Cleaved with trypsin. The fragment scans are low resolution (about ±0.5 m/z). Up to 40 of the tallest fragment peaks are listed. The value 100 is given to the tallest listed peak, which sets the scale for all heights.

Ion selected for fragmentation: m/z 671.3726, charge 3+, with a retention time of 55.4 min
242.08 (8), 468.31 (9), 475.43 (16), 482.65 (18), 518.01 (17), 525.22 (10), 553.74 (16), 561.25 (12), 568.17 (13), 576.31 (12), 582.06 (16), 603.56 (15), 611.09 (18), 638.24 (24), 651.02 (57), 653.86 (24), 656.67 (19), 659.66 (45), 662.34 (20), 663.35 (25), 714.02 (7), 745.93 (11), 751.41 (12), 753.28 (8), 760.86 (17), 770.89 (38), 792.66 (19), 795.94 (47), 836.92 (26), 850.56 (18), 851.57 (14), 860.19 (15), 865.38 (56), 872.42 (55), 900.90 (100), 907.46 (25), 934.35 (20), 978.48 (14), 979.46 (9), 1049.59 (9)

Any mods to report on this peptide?
No, none to report.

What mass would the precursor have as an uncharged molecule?
It comes to 2011.096 Da, via (m/z − 1.00728) × 3.

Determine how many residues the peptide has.
16 amino acid residues.

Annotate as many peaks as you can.
482.65,y7^2
611.09,y10^2
663.35,b5
1049.59,b9
525.22,b9^2
603.56,b10^2

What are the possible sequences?
YEQIEEGTVRRLIIHR (confidence 98%)

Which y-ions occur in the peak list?
y7 and y10.